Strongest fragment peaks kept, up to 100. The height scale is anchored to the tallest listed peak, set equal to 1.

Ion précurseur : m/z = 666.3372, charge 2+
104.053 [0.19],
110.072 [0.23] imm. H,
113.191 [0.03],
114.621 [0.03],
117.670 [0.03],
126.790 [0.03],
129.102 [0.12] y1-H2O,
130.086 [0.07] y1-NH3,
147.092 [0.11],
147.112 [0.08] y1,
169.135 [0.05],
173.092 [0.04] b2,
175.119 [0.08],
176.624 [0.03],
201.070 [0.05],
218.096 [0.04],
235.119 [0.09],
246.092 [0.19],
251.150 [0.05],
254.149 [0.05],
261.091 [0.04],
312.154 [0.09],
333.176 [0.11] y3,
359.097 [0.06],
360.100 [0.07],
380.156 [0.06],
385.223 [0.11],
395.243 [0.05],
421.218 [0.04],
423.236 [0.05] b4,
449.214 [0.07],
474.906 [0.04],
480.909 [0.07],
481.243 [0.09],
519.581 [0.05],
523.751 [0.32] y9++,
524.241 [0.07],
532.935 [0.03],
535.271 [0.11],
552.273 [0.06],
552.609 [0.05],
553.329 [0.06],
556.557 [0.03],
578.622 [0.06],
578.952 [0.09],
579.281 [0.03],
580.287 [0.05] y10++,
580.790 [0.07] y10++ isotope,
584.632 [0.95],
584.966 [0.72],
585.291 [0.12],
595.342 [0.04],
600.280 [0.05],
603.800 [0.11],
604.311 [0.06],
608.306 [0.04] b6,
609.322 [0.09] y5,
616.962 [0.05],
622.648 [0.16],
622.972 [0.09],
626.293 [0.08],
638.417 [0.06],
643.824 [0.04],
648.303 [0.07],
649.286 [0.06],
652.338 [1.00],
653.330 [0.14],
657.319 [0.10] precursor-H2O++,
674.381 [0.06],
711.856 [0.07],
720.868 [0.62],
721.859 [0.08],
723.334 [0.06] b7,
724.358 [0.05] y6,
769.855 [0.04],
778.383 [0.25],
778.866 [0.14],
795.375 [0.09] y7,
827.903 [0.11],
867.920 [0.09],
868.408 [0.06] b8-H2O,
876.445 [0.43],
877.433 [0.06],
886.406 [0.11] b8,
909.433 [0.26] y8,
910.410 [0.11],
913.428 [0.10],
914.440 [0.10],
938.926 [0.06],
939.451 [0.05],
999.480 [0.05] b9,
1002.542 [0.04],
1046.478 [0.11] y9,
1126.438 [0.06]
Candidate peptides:
#1 ATLHNADYIGEK [near certain, 99%]
Molecular formula: C58H90N16O20
Calculated monoisotopic mass: 1330.6517 Da
From protein: DNA ligase (ligA, A0A8S0XZ62)
Position in protein: 387-398
Protein's organism: Acididesulfobacillus acetoxydans
Precursor neutral mass: 1330.660 Da

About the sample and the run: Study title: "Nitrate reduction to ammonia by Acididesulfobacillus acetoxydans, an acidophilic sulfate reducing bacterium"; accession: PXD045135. Biological source: Acididesulfobacillus acetoxydans. Sample details: strain: DSM 29876; material: cells; medium: anoxic basal medium with glycerol and yeast extract; time: mid-exponential phase; treatment: nitrate as electron acceptor (20 mM nitrate). Digestion: trypsin. Setup: Orbitrap Exploris 480, HCD.